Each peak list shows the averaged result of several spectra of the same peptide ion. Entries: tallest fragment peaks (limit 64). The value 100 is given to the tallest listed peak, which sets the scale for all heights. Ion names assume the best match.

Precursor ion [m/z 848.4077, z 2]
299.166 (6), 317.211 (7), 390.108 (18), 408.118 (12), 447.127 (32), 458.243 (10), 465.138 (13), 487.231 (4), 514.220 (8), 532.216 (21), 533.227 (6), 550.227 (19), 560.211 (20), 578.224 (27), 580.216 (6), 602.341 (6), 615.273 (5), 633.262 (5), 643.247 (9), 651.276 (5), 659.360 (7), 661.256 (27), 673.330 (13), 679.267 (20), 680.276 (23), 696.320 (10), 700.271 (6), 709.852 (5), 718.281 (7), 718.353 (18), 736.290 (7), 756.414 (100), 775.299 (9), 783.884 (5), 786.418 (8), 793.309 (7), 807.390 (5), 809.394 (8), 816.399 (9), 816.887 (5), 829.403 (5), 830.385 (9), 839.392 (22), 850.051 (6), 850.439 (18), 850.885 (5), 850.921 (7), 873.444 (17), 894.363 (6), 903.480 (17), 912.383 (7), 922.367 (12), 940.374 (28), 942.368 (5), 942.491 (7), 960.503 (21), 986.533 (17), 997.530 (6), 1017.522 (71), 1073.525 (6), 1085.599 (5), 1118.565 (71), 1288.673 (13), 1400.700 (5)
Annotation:
* 317.211 = y3
* 602.341 = y6
* 659.360 = y7
* 756.414 = y8
* 903.480 = y9
* 960.503 = y10
* 1017.522 = y11
* 1118.565 = y12
* 1288.673 = y14
* 718.353 = y15++
* 783.884 = y16++
* 408.118 = b3
* 465.138 = b4
* 578.224 = b5
* 679.267 = b6
* 736.290 = b7
* 793.309 = b8
* 940.374 = b9
* 942.491 = y10-H2O
* 390.108 = b3-H2O
* 447.127 = b4-H2O
* 514.220 = b5-CH4SO
* 560.211 = b5-H2O
* 615.273 = b6-CH4SO
* 661.256 = b6-H2O
* 718.281 = b7-H2O
* 775.299 = b8-H2O
* 922.367 = b9-H2O
* 550.227 = a5
* 651.276 = a6
* 912.383 = a9
* 816.399 = prec-CH4SO++
* 839.392 = prec-H2O++
* 816.887 = prec-CH4SO++ M+1
Sequence: EMM[Oxidation]GLTGGFPGGEVGLK
Probability: 95%
Close rivals: -
Modified residues: oxidation on M3
Calculated monoisotopic mass: 1694.8008 Da
Matched intensity: 72%
Bond coverage: 12 of 16

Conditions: The biological source of the sample is Zea mays. Peptides were fragmented with CID.